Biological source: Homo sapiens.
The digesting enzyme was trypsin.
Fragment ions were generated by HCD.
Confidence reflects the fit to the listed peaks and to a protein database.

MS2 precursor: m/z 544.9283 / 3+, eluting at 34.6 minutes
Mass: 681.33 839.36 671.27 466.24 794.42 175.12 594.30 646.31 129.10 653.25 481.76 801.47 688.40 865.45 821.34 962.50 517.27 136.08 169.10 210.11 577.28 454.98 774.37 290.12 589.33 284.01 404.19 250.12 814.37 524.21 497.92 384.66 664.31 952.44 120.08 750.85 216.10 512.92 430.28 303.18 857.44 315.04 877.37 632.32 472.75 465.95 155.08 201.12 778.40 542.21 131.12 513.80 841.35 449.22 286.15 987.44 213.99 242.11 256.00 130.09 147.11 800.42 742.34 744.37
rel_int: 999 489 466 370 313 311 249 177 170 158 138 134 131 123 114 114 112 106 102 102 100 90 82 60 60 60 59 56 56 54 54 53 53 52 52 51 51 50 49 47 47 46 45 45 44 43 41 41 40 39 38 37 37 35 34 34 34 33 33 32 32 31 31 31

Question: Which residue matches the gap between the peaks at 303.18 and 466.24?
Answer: Subtraction gives 163.06, which matches the residue mass of tyrosine (Y) (163.06).

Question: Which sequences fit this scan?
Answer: GPSGGGEEPALSQYQR, 99%

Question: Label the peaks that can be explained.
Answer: 136.08 immonium Y | 155.08 b2 | 169.10 int. PA | 175.12 y1 | 201.12 int. LS | 216.10 int. SQ | 242.11 b3 | 286.15 y2-NH3 | 303.18 y2 | 449.22 y3-NH3 | 466.24 y3 | 472.75 y8-H2O++ | 481.76 y8++ | 524.21 b7-H2O | 542.21 b7 | 577.28 y4-NH3 | 594.30 y4 | 653.25 b8-H2O | 664.31 y5-NH3 | 671.27 b8 | 681.33 y5 | 794.42 y6 | 821.34 b10-H2O | 839.36 b10 | 865.45 y7 | 952.44 b11 | 962.50 y8